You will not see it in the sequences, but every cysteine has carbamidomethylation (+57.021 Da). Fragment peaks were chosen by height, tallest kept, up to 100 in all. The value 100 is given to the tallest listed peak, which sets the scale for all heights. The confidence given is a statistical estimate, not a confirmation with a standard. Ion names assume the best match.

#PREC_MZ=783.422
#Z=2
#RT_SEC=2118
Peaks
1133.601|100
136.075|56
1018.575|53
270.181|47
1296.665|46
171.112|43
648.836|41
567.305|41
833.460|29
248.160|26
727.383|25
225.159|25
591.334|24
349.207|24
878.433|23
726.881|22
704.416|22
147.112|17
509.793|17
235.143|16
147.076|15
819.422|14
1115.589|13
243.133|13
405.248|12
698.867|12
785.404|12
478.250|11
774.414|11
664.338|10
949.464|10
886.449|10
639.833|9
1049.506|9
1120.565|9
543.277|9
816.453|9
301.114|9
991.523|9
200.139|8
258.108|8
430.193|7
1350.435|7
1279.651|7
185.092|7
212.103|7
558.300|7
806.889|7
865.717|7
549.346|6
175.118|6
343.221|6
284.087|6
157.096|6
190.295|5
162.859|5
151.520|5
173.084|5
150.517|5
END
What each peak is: 147.11 = y1 +K, 248.16 = y2 +T, 349.21 = y3 +T, 478.25 = y4 +E, 591.33 = y5 +L, 704.42 = y6 +L, 833.46 = y7 +E, 1018.58 = y9 +GK, 509.79 = y9 2+, 1133.60 = y10 +N(+0.98), 567.31 = y10 2+, 1296.67 = y11 +Y, 648.84 = y11 2+, 726.88 = y13 2+ +GV, 171.11 = b2 +IG, 270.18 = b3 +V, 1115.59 = y10-H2O, 558.30 = y10-H2O 2+, 639.83 = y11-H2O 2+, 774.41 = prec-H2O 2+, 157.10 = GV internal, 243.13 = EL internal, 430.19 = N(+0.98)GKE internal, 136.08 = imm Y, 727.38 = y13 2+ isotope
Candidate peptides:
1) IGVYN(+0.98)GKELLETTK (confidence 0.99)
Modifications: deamidation on N5
Formula: C70H116N16O24
Calculated mass: 1564.8348 Da
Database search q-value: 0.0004
Protein: 4Fe-4S ferredoxin, iron-sulfur binding domain protein (Fjoh_2539, A5FGW2)
Species: Flavobacterium johnsoniae
Measured neutral mass: 1564.829 Da

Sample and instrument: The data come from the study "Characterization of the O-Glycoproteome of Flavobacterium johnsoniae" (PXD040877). The specimen is from Flavobacterium johnsoniae UW101. Experimental condition: strain: UW101; extract: SDS-PAGE gel bands, trypsin digest. The sample was digested using trypsin. Source instrument: Orbitrap Fusion Lumos.